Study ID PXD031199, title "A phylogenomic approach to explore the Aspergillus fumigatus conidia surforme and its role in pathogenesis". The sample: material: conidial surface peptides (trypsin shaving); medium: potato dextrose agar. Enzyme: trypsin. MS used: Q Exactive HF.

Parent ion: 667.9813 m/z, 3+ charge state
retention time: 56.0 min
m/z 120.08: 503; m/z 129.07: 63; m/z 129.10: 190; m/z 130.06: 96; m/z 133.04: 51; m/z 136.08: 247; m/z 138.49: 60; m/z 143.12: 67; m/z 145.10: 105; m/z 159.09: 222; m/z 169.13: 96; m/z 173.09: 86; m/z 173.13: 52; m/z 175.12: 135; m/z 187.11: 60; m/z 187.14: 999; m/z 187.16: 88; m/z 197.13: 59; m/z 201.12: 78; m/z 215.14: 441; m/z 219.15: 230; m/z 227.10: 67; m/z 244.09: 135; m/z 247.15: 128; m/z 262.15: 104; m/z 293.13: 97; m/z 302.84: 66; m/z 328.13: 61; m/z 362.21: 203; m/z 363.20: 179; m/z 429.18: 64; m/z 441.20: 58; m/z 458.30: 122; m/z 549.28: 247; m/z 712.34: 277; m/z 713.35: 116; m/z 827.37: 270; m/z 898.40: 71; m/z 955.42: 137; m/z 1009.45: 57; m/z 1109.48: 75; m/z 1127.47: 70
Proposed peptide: TIFVTAGDAGNGADYWTSR (75%)
Fragment matches:
ion	m/z
imm(F)	120.08
internal AG	129.07
imm(Y)	136.08
internal TA-CO	145.10
imm(W)	159.09
internal TA	173.09
internal VT-CO	173.13
y1	175.12
a2	187.14
b2-H2O	197.13
internal VT	201.12
b2	215.14
internal FV-CO	219.15
internal AGD	244.09
internal FV	247.15
y2	262.15
b3	362.21
y3	363.20
y4	549.28
y5	712.34
y6	827.37
y7	898.40
y8	955.42